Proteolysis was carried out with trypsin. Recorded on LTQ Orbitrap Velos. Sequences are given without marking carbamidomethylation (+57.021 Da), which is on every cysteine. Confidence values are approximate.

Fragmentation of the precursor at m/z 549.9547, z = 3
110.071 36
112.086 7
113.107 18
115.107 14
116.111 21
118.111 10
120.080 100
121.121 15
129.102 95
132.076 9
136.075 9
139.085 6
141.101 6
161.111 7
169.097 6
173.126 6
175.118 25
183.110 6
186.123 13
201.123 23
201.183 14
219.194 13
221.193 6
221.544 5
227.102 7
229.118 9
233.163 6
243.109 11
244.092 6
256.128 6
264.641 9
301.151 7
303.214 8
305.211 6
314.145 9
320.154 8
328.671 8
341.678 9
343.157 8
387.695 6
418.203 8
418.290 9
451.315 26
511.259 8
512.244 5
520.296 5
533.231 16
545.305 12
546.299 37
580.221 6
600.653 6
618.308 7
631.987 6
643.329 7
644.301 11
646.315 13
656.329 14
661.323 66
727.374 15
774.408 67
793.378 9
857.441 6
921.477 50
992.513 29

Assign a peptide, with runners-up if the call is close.
1) GKDLNQAFLDNERK, probability 99%

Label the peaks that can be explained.
R-NH3 immonium	112.086
F immonium	120.080
y(1)-H2O	129.102
b(2)-NH3	169.097
b(2)	186.123
internal-DL-CO	201.123
internal-DL	229.118
internal-NQ	243.109
internal-NE	244.092
b(5)-NH3^2+	256.128
b(5)^2+	264.641
b(3)	301.151
y(2)	303.214
internal-NQA	314.145
b(6)-NH3^2+	320.154
b(6)^2+	328.671
y(4)	546.299
y(5)-NH3	644.301
b(6)	656.329
y(5)	661.323
b(7)	727.374
y(6)	774.408
y(7)	921.477
y(8)	992.513